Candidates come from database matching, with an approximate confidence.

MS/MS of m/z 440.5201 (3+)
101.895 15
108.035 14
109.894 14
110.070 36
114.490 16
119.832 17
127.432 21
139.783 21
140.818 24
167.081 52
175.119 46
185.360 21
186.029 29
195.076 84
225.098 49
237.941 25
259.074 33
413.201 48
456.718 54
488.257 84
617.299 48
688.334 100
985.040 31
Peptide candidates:
  EM(+15.99)MSHAEGQQR (prob. 0.90)
  EMM(+15.99)SHAEGQQR (prob. 0.10)
Same sequence; the site is what is uncertain.
Elemental formula: C50H82N18O20S2
Matched intensity: 57%
Backbone bonds with an ion: 6 of 10
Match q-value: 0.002
Observed mass: 1318.538 Da
Residues whose order the peaks leave open: E1-M3, G8-Q10
Explained peaks (top candidate): 175.119 is y1; 488.257 is y4; 617.299 is y5; 688.334 is y6; 413.201 is y7²⁺; 456.718 is y8²⁺; 259.074 is b2-H2O; 225.098 is int(SH); 110.070 is imm. H

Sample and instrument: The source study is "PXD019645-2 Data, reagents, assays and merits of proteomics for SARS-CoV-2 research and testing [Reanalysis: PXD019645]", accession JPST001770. Protease used: trypsin. Measurements were performed with Orbitrap Fusion Lumos as the instrument.